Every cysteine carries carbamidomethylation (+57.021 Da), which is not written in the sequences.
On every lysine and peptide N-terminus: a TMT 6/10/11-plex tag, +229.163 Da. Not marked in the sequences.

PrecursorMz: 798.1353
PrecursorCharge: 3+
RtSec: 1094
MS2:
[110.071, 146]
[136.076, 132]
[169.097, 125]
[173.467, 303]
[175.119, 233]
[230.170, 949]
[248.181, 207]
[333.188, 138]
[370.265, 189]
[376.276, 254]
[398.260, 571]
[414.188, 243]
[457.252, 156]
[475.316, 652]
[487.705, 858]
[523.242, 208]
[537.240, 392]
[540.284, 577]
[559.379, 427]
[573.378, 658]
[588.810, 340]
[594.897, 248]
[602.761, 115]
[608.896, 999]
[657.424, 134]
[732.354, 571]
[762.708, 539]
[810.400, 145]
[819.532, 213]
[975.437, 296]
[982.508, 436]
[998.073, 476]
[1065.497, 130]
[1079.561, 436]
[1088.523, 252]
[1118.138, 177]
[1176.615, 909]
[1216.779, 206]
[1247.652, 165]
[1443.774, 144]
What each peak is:
mz,ion
608.896,b8(2+)
230.170,whole tag
1176.615,y13
573.378,b7(2+)
475.316,b5(2+)
540.284,y12(2+)
398.260,b2
998.073,y19(2+)
982.508,y11
1079.561,y12
588.810,y13(2+)
175.119,y1
819.532,internal-PPKPVA
1216.779,b8
370.265,a2
1247.652,y14
457.252,y5
1443.774,y16
657.424,b9(2+)
169.097,internal-AP
First choice: PAPPKPVAPPPGQAATPGGAR (90%)
Elemental formula: C103[13C]8H180N28[15N]2O28; Precursor mass error: +2.0 ppm; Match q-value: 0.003; Protein's organism: Chaetomium thermophilum; Precursor neutral mass: 2391.384 Da; Stretches of unproven order: P1-A2, P3-K5, P6-V7, P11-T16, P17-A20

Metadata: Derived from Thermochaetoides thermophila. The sample: strain: CGMCC 3.17990; material: mycelium; medium: CCM medium; time: 3 days growth; temperature: 30, 50 and 55 °C mixed in one TMT set; fraction: 4. Proteins were proteolysed with trypsin. Mass spectrometer Q Exactive Plus, fragmentation HCD.